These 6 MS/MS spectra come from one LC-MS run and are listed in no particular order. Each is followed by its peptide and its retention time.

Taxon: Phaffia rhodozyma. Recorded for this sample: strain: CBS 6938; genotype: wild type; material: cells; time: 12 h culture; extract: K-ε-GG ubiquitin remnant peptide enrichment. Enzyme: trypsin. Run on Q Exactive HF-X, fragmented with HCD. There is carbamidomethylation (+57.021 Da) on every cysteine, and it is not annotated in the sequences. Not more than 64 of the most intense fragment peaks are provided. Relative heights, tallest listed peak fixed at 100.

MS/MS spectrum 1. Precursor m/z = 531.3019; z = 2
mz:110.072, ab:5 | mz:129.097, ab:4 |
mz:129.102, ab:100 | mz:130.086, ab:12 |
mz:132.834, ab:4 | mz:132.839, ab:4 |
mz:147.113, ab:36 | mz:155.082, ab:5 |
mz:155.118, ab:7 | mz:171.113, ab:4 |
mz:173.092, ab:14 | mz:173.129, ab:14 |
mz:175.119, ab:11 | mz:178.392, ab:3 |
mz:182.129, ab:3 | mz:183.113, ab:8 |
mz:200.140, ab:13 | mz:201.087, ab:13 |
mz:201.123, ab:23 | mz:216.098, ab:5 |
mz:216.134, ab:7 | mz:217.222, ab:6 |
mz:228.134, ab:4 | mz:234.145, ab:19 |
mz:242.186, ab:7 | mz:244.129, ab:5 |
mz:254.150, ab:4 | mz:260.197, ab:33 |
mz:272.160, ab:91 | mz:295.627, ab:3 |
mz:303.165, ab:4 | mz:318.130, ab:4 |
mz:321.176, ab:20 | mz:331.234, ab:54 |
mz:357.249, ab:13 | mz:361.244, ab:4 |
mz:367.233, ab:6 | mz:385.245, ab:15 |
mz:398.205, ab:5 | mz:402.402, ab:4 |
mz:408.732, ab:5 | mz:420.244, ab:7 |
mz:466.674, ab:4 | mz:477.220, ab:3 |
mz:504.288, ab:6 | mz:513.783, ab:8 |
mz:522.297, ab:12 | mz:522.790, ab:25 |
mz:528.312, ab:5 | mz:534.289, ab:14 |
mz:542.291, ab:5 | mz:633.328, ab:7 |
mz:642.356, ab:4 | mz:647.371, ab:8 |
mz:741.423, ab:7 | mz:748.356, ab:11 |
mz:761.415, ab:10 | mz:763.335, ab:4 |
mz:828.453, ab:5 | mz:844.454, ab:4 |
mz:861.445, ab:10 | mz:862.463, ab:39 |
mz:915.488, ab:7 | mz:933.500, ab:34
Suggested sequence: KATNINVSSK
Estimated probability: 99%
Labelled peaks:
147.11	y1
234.15	y2
321.18	y3
420.24	y4
534.29	y5
647.37	y6
761.42	y7
862.46	y8
933.50	y9
200.14	b2
528.31	b5
642.36	b6
741.42	b7
828.45	b8
915.49	b9
129.10	y1-H2O
130.09	y1-NH3
216.13	y2-H2O
303.17	y3-H2O
844.45	y8-H2O
182.13	b2-H2O
183.11	b2-NH3
398.21	b4-NH3
522.30	precursor-H2O 2+
522.79	precursor-NH3 2+
RT: 9.8 min

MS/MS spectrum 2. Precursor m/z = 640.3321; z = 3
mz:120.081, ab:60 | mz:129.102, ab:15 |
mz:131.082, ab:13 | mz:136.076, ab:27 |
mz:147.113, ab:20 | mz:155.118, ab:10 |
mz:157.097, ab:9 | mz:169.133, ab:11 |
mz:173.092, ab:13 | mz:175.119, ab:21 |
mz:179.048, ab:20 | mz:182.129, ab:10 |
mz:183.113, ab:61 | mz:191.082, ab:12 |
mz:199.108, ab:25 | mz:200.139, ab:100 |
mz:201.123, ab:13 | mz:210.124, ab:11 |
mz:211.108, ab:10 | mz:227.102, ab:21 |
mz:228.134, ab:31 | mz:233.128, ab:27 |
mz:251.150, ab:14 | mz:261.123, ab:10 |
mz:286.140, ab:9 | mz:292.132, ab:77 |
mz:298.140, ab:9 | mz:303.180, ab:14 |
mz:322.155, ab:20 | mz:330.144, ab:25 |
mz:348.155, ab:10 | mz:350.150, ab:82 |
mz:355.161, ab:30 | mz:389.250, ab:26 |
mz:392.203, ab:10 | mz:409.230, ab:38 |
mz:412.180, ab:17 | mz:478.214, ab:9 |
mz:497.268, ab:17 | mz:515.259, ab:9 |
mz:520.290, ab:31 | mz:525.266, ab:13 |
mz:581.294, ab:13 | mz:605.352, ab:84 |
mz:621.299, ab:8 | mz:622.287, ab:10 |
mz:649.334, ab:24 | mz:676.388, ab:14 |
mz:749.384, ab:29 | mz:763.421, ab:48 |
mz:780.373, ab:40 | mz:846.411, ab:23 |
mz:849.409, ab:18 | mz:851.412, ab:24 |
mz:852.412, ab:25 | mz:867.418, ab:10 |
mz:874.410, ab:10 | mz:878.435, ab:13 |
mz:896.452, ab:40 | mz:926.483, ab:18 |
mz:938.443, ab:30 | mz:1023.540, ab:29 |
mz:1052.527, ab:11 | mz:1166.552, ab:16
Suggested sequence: TPSPPTPAFPYSAPVPHR
Estimated probability: 99%
Labelled peaks:
175.12	y1
409.23	y3
605.35	y5
303.18	y5 2+
676.39	y6
763.42	y7
926.48	y8
1023.54	y9
199.11	b2
286.14	b3
581.29	b6
749.38	b8
896.45	b9
392.20	y3-NH3
878.44	b9-H2O
330.14	internal PYS-H2O
348.16	internal PYS
120.08	imm(F)
136.08	imm(Y)
RT: 72.0 min

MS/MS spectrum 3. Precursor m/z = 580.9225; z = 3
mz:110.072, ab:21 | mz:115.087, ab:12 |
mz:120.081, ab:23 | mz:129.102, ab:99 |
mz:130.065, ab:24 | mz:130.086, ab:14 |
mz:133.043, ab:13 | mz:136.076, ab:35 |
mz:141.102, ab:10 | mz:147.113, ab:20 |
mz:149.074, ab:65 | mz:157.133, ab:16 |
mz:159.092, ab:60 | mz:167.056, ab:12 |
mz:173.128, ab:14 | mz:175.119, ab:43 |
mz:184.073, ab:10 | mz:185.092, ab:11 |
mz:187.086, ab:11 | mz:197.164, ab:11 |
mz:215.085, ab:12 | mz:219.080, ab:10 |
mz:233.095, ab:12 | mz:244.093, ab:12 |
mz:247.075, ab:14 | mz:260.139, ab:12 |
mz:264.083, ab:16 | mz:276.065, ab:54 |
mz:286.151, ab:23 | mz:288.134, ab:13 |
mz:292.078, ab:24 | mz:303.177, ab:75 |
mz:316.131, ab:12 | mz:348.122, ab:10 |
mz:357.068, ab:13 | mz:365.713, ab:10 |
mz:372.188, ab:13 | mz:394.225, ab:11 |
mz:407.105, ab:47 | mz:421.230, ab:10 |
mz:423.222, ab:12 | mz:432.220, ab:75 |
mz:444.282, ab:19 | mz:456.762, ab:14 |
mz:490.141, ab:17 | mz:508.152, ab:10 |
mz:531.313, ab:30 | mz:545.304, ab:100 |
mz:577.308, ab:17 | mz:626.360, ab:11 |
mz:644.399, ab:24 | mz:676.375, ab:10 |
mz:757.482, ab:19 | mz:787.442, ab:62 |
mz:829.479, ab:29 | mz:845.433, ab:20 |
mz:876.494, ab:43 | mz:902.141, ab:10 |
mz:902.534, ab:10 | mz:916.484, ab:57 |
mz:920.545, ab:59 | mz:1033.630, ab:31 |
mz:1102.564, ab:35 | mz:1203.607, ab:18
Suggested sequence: MCDMTWEK[GG]LEQR
Estimated probability: 99%
Labelled peaks:
175.12	y1
303.18	y2
432.22	y3
545.30	y4
787.44	y5
394.23	y5 2+
916.48	y6
1102.56	y7
1203.61	y8
292.08	b2
407.11	b3
286.15	y2-NH3
264.08	a2
348.12	internal DMT
508.15	internal CDMT
133.04	imm(C(cam))
159.09	imm(W)
RT: 69.3 min

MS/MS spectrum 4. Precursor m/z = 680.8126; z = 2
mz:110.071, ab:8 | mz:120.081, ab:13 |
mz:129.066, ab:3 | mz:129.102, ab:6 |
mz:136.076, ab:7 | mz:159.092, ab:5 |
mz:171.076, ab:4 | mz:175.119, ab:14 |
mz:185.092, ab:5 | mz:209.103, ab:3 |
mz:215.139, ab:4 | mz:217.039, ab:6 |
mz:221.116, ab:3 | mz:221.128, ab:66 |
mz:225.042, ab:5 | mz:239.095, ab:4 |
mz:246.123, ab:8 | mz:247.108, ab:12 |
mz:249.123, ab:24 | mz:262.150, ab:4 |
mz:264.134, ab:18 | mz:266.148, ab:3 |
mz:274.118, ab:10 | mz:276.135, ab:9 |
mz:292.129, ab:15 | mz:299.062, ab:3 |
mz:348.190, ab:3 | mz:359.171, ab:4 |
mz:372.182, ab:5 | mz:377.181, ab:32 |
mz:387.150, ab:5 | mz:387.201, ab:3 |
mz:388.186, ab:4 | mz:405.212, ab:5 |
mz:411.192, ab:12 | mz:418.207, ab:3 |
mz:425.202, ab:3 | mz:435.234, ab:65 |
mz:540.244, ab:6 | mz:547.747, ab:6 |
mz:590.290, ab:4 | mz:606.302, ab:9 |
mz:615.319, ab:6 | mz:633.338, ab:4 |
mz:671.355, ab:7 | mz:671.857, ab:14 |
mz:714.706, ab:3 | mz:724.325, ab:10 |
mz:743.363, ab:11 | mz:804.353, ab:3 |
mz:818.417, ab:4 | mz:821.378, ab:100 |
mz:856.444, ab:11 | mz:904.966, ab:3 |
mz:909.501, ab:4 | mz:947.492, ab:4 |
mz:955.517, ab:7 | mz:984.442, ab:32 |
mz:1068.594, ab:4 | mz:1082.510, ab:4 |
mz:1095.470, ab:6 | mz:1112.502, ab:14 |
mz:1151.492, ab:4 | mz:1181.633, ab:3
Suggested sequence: TFQYPSSDPYR
Estimated probability: 99%
Labelled peaks:
175.12	y1
435.23	y3
821.38	y7
411.19	y7 2+
984.44	y8
1112.50	y9
249.12	b2
377.18	b3
540.24	b4
724.33	b6
418.21	y3-NH3
804.35	y7-NH3
1095.47	y9-NH3
547.75	y9-H2O 2+
359.17	b3-H2O
221.13	a2
185.09	internal PS
264.13	internal QY-CO
276.14	internal FQ
292.13	internal QY
387.15	internal PSSD
120.08	imm(F)
136.08	imm(Y)
RT: 56.4 min

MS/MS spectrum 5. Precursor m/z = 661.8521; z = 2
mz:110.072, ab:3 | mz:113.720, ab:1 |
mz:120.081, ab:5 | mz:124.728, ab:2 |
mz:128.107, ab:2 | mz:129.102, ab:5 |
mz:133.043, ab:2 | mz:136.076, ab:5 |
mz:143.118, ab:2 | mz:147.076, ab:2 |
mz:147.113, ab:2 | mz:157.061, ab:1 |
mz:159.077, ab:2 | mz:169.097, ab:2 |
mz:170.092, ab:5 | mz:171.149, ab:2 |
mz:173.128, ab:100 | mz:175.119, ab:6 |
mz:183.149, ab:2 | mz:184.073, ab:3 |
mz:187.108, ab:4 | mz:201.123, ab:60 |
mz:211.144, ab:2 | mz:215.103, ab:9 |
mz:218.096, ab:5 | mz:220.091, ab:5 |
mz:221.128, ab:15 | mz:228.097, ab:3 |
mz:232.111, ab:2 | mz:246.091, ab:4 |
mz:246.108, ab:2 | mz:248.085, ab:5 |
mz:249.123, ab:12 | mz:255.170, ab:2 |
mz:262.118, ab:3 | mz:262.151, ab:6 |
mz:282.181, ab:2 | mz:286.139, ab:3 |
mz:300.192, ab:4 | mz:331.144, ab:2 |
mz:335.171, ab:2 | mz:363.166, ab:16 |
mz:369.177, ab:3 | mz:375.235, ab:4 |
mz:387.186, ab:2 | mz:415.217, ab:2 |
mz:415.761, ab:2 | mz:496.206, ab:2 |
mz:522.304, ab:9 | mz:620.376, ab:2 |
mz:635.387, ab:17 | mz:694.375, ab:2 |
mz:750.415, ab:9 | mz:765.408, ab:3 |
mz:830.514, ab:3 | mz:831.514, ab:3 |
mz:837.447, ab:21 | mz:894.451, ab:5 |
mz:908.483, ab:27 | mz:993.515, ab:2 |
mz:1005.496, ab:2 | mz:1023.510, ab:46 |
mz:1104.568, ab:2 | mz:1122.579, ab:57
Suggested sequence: TVVDASDLFLSR
Estimated probability: 99%
Labelled peaks:
175.12	y1
262.15	y2
375.24	y3
522.30	y4
635.39	y5
750.42	y6
837.45	y7
908.48	y8
1023.51	y9
1122.58	y10
201.12	b2
300.19	b3
415.22	b4
1005.50	y9-H2O
1104.57	y10-H2O
282.18	b3-H2O
173.13	a2
159.08	internal AS
187.11	internal VD-CO
215.10	internal VD
286.14	internal VDA
387.19	internal ASDL
120.08	imm(F)
RT: 84.1 min

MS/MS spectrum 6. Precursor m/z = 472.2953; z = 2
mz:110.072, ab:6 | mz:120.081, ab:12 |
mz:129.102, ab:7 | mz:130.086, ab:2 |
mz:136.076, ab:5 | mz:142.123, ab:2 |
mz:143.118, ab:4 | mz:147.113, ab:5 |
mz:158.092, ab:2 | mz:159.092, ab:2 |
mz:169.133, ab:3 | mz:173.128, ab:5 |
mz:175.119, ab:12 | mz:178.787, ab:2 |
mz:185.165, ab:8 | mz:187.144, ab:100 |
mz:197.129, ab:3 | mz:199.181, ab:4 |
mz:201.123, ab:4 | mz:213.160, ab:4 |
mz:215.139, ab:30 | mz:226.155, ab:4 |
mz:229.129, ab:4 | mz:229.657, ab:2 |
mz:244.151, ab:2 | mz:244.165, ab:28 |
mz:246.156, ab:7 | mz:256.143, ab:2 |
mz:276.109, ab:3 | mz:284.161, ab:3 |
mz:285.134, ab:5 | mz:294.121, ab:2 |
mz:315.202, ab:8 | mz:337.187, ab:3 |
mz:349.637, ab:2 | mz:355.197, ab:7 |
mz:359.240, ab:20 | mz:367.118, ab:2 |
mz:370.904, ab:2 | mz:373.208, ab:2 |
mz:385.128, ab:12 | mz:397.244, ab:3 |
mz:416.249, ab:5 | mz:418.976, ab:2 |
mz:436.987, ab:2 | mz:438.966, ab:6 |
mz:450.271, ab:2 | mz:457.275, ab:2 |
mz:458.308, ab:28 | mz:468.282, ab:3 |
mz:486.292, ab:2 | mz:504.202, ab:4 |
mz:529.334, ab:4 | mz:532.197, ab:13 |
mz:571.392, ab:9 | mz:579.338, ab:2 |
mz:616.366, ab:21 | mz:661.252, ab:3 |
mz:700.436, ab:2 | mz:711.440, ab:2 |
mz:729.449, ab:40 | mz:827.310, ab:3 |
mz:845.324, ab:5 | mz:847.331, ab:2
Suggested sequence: TLLSLTAPK
Estimated probability: 99%
Labelled peaks:
147.11	y1
244.17	y2
315.20	y3
416.25	y4
529.33	y5
616.37	y6
729.45	y7
215.14	b2
129.10	y1-H2O
130.09	y1-NH3
226.16	y2-H2O
711.44	y7-H2O
197.13	b2-H2O
397.24	b4-H2O
187.14	a2
173.13	internal LS-CO
201.12	internal LS
373.21	internal SLTA
RT: 65.4 min